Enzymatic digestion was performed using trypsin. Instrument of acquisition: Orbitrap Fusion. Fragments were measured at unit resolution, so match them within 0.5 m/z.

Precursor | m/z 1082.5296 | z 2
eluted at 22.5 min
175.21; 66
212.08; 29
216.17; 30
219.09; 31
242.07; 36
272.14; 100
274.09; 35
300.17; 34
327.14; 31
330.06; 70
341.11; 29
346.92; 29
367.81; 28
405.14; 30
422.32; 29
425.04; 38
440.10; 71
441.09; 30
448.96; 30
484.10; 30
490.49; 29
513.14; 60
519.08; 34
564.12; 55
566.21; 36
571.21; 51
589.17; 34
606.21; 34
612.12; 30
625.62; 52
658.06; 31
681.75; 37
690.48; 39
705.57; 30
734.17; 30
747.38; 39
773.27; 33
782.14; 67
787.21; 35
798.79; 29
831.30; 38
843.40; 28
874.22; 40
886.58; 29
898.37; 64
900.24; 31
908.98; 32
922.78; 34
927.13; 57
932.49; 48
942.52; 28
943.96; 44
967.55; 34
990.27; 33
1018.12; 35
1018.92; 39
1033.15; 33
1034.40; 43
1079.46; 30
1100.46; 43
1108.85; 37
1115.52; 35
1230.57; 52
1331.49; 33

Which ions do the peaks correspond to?
175.21: y1
272.14: y2
1230.57: y11
1331.49: y12
242.07: b2
571.21: b5

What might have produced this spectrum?
1) LQSNQYVTATDSEVDQIPR (confident)